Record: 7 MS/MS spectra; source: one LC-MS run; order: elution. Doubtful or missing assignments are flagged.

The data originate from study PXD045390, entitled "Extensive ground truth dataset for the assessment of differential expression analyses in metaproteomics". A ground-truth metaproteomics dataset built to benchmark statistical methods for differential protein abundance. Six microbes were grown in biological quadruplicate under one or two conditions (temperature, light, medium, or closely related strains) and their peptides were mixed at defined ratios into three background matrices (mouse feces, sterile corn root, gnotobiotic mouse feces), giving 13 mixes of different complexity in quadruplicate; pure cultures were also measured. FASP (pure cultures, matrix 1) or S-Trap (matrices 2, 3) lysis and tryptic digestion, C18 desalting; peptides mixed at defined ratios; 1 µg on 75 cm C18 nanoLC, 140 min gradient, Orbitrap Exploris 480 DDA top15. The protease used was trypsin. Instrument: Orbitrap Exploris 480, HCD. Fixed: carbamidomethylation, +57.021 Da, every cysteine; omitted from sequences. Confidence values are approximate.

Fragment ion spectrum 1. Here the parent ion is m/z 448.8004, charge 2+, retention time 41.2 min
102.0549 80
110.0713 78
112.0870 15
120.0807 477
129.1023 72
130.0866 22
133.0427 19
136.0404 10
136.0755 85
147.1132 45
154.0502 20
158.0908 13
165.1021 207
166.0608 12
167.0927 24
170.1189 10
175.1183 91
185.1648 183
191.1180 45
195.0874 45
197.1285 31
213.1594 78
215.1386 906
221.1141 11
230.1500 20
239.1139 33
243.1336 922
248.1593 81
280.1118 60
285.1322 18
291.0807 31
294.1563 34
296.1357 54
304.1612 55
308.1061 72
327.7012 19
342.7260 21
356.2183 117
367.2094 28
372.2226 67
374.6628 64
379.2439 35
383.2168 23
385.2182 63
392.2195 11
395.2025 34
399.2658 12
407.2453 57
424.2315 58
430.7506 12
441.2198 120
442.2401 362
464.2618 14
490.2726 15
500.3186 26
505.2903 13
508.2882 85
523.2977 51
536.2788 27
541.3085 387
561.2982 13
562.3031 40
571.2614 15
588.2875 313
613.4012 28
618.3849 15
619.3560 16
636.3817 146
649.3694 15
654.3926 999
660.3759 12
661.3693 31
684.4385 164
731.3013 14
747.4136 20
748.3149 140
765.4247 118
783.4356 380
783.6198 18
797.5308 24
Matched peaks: {"y1+": 147.1132, "y4+": 372.2226, "y5+": 500.3186, "y6+": 613.4012, "y7+": 684.4385, "y7++": 342.7260, "y8+": 797.5308, "y8++": 399.2658, "b2+": 213.1594, "y1-H2O+": 129.1023, "y1-NH3+": 130.0866, "a2+": 185.1648}
Putative IDs:
* VLALKPGAK, good, 90%
Mods: none | Error: +0.8 ppm | Explained intensity: 9% | Stretches of unproven order: P6-A8
Probably co-isolated: LELVGHTK [z=2] - b2+ 243.1336, y2+ 248.1593, b3+ 356.2183, y3+ 385.2182, y4+ 442.2401, y5+ 541.3085, b6+ 649.3694, y6+ 654.3926, y7+ 783.4356

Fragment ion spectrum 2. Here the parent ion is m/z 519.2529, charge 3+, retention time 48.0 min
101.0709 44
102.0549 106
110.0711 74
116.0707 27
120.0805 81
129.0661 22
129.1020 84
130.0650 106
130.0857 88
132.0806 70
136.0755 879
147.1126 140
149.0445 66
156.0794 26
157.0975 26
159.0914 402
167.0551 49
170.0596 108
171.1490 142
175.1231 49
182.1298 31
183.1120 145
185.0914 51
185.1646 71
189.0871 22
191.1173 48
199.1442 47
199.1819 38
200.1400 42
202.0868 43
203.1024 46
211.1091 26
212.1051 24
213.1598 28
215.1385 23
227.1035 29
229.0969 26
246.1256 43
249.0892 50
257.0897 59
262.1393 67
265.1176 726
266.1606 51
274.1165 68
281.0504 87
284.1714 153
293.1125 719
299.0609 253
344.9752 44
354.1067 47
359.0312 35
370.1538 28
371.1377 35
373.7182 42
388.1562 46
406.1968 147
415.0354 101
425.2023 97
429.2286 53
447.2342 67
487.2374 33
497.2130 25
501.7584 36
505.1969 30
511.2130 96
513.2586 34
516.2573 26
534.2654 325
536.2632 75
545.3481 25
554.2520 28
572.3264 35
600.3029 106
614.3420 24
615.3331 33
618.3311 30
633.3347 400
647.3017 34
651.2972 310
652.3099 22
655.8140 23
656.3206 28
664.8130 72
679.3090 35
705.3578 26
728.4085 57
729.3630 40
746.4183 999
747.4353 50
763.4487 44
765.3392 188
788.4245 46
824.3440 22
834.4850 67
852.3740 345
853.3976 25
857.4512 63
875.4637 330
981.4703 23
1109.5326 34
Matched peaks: {"y1+": 147.1126, "y2+": 262.1393, "y6+": 705.3578, "y8+": 981.4703, "y9+": 1109.5326, "y11++": 679.3090, "b2+": 199.1442, "b4+": 447.2342, "y1-NH3+": 130.0857, "b4-H2O+": 429.2286, "a2+": 171.1490, "parent-H2O+++": 513.2586, "imm Q": 101.0709, "imm E": 102.0549, "imm F": 120.0805}
Putative IDs:
* VVTM[Oxidation]QEFEDAKDK, speculative, 35%

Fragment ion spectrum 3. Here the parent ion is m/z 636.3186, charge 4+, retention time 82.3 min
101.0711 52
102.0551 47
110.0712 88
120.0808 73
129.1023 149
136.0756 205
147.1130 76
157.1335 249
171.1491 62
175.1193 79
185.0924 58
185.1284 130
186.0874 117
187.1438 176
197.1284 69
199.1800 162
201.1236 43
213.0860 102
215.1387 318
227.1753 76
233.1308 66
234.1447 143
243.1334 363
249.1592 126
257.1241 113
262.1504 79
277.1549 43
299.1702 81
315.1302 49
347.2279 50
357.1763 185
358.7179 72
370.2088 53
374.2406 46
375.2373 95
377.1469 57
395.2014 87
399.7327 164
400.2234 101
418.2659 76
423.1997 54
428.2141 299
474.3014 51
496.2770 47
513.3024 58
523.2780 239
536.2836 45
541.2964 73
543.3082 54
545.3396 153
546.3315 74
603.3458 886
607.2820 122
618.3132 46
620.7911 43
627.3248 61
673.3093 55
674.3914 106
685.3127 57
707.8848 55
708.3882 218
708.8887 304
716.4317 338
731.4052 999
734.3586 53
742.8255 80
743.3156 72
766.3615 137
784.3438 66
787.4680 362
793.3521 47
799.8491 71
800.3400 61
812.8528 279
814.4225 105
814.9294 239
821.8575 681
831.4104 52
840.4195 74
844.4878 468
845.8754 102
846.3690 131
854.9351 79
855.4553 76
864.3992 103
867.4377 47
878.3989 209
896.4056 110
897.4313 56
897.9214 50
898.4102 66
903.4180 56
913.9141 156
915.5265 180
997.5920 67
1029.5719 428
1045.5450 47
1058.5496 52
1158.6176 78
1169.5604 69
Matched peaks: {"y1+": 147.1130, "y2+": 234.1447, "y3+": 347.2279, "y4+": 418.2659, "y5+": 546.3315, "y6+": 603.3458, "y7+": 716.4317, "y7++": 358.7179, "y8+": 787.4680, "b4+": 423.1997, "b5+": 536.2836, "b11++": 620.7911, "b12++": 685.3127, "b13++": 742.8255, "b14++": 793.3521, "b15++": 821.8575, "b16++": 878.3989, "b17++": 913.9141, "y1-H2O+": 129.1023, "y4-NH3++": 201.1236, "b14-H2O++": 784.3438, "b15-H2O++": 812.8528, "a4+": 395.2014, "internal GQA": 257.1241, "internal IGQ": 299.1702, "internal AIGQ": 370.2088, "imm Q": 101.0711, "imm E": 102.0551, "imm H": 110.0712}
Putative IDs:
* GDLHIDDHHTVEDTGIAIGQAISK, firm, 99%
Mods: none | Error: -0.3 ppm | Explained intensity: 33% | Stretches of unproven order: G1-H4, D6-V11
Probably co-isolated: IENALGEAVLSR [z=2] - y1+ 175.1193, b2+ 243.1334, y2+ 262.1504, b3+ 357.1763, y3+ 375.2373, b4+ 428.2141, y4+ 474.3014, b5+ 541.2964, y5+ 545.3396, y7+ 731.4052, y8+ 844.4878, y9+ 915.5265, y10+ 1029.5719, y11+ 1158.6176

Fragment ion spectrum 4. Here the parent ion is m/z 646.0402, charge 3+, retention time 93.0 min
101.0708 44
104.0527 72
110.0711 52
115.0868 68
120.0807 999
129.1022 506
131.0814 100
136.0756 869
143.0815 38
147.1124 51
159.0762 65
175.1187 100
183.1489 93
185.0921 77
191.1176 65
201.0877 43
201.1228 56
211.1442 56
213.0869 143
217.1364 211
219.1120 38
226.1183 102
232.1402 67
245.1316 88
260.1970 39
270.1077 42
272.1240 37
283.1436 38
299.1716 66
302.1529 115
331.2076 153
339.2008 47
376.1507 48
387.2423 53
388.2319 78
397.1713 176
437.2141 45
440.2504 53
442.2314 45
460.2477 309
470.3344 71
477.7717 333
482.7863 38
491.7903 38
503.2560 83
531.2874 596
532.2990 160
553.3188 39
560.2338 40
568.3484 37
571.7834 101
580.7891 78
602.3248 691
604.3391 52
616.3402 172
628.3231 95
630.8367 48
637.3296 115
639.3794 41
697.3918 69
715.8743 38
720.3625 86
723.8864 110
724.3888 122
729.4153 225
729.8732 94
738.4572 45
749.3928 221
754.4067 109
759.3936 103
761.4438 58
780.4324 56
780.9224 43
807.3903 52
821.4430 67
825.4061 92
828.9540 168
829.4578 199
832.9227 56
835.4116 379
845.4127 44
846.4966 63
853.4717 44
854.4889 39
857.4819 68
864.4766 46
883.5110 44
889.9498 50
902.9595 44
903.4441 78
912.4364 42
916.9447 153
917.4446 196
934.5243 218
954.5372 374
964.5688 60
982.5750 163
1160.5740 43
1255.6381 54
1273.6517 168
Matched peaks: {"y1+": 175.1187, "y3+": 388.2319, "y4+": 503.2560, "y5+": 616.3402, "y7+": 857.4819, "y8+": 954.5372, "y8++": 477.7717, "y12++": 697.3918, "y13++": 761.4438, "y15++": 846.4966, "b2+": 245.1316, "b3+": 302.1529, "b8+": 883.5110, "b9+": 982.5750, "b9++": 491.7903, "b9-H2O+": 964.5688, "b9-H2O++": 482.7863, "a2+": 217.1364, "imm Q": 101.0708, "imm M": 104.0527}
Putative IDs:
* MLGLKPDKVPQLLDVNR, firm, 99%
Mods: none | Error: +0.6 ppm | Explained intensity: 18% | Stretches of unproven order: M1-L2, P6-K8, Q11-L12, V15-N16
Probably co-isolated: IADHSTSLPHTIPSPDYFAAEVGR [z=4] - y2+ 232.1402, y3+ 331.2076, b4+ 437.2141, y4+ 460.2477, y5+ 531.2874, y6+ 602.3248, y7+ 749.3928, b8+ 825.4061, b11+ 1160.5740, b12+ 1273.6517

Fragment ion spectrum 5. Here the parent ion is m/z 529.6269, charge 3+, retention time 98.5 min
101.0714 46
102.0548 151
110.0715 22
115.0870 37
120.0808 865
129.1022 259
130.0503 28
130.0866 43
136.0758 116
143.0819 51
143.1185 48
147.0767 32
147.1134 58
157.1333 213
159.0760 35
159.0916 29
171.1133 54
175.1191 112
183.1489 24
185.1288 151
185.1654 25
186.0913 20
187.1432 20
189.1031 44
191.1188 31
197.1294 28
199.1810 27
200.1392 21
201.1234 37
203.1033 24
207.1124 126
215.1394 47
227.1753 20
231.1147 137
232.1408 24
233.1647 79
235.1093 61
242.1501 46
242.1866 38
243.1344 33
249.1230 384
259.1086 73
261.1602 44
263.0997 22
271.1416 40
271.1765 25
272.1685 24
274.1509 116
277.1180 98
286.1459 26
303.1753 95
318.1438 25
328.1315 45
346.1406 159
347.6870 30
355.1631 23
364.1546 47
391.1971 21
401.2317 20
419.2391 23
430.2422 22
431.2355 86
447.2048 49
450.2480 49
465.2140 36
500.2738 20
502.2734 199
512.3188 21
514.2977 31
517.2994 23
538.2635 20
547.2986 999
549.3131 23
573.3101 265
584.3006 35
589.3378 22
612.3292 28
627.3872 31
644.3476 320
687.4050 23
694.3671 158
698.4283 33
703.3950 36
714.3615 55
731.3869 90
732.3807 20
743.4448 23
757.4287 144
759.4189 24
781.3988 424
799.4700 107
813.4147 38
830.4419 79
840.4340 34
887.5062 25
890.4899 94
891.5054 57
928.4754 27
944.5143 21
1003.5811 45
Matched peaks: {"y1+": 175.1191, "y2+": 232.1408, "y3+": 303.1753, "y4+": 431.2355, "y5+": 502.2734, "y6+": 573.3101, "y7+": 644.3476, "y8+": 757.4287, "b2+": 185.1288, "b6+": 584.3006, "b8+": 830.4419, "b8-NH3+": 813.4147, "a2+": 157.1333, "internal NGV": 271.1416, "imm Q": 101.0714, "imm E": 102.0548, "imm F": 120.0808}
Putative IDs:
* AIENGVFVIAAAQAGR, firm, 99%
Mods: none | Error: +0.8 ppm | Explained intensity: 34% | Stretches of unproven order: A1-I2, E3-V6, F7-V8
Probably co-isolated: EFSFPFRQ [z=2] - y1+ 147.0767, b2+ 277.1180, y3+ 450.2480, y4+ 547.2986, y5+ 694.3671, y6+ 781.3988

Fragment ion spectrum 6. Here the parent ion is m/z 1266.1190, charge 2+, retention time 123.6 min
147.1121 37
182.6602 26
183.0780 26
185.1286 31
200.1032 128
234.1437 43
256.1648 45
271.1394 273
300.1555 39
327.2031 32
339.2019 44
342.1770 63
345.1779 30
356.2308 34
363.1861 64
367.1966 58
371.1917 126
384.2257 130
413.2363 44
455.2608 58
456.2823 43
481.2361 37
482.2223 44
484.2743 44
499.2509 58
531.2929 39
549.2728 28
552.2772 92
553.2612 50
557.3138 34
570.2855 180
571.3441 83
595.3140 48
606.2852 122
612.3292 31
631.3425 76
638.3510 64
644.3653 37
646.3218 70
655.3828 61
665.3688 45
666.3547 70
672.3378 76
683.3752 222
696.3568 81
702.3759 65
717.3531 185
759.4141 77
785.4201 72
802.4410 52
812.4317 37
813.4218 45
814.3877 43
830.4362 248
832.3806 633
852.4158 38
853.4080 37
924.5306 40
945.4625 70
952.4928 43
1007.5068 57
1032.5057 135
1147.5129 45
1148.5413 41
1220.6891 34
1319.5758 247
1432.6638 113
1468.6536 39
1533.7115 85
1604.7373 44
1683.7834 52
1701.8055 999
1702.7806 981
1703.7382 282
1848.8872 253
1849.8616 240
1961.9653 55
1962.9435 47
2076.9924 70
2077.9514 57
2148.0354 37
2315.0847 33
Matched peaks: {"y1+": 147.1121, "y2+": 234.1437, "y3+": 363.1861, "y4+": 549.2728, "y5+": 606.2852, "y7+": 832.3806, "y8+": 945.4625, "y9+": 1032.5057, "y10+": 1147.5129, "y12+": 1319.5758, "y13+": 1432.6638, "y14+": 1533.7115, "y15+": 1604.7373, "y16+": 1701.8055, "y17+": 1848.8872, "y18+": 1961.9653, "y19+": 2076.9924, "y20+": 2148.0354, "b2+": 200.1032, "b3+": 271.1394, "b4+": 384.2257, "b5+": 455.2608, "b6+": 570.2855, "b7+": 683.3752, "b8+": 830.4362, "y3-H2O+": 345.1779, "y7-H2O+": 814.3877, "y16-H2O+": 1683.7834, "y22-NH3+": 2315.0847, "b2-NH3+": 183.0780, "b4-NH3+": 367.1966, "b6-H2O+": 552.2772, "b6-NH3+": 553.2612, "b7-H2O+": 665.3688, "b7-NH3+": 666.3547, "b8-H2O+": 812.4317, "b8-NH3+": 813.4218, "a4+": 356.2308, "a8+": 802.4410, "internal AL": 185.1286, "internal ALA": 256.1648, "internal LAD": 300.1555, "internal ALAD": 371.1917, "internal LADL": 413.2363}
Putative IDs:
* AQALADLFPATLGDDSLPEGWESK, firm, 99%
Mods: none | Error: +0.3 ppm | Explained intensity: 61% | From protein: Type I restriction-modification system specificity subunit (hsdSp11, Q1M6T9) | Taxon: Rhizobium johnstonii | Stretches of unproven order: A1-Q2, G13-D14, P18-E19

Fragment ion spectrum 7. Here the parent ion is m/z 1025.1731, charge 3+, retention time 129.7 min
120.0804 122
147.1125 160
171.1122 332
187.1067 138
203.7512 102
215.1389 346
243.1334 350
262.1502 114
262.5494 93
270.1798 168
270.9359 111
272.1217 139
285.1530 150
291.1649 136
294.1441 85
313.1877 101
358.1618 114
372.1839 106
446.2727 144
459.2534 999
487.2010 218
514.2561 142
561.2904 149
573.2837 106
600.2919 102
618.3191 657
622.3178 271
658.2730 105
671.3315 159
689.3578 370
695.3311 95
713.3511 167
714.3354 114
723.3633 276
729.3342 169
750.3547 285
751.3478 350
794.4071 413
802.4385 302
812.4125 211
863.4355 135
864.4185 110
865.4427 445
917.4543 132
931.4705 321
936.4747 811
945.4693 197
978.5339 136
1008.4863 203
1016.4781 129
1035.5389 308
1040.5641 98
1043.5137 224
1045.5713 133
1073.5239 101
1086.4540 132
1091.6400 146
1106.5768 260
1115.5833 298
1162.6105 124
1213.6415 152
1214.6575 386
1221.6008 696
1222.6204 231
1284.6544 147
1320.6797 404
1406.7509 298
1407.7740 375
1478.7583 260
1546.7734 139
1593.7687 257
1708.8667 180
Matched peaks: {"y2+": 262.1502, "y4+": 446.2727, "y5+": 561.2904, "y6+": 618.3191, "y7+": 689.3578, "y8+": 802.4385, "y9+": 931.4705, "y11+": 1115.5833, "y12+": 1214.6575, "b2+": 243.1334, "b3+": 358.1618, "b4+": 487.2010, "b5+": 600.2919, "b6+": 671.3315, "a2+": 215.1389, "imm F": 120.0804}
Putative IDs:
* EIDEIAGNGDAPTFDNTVVALEIAGDALSR, good, 90%
Mods: none | Error: +2.8 ppm | Explained intensity: 25% | Stretches of unproven order: E1-I2, G7-V18, A20-L21, A27-L28, S29-R30
Probably co-isolated: VAVSTDGTVDAVAAATYPASGK [z=2] - y1+ 147.1125, b2+ 171.1122, b3+ 270.1798, y3+ 291.1649, y5+ 459.2534, b6+ 573.2837, y6+ 622.3178, y7+ 723.3633, y8+ 794.4071, y9+ 865.4427, y10+ 936.4747, y11+ 1035.5389, y12+ 1106.5768, y13+ 1221.6008, y14+ 1320.6797, y17+ 1593.7687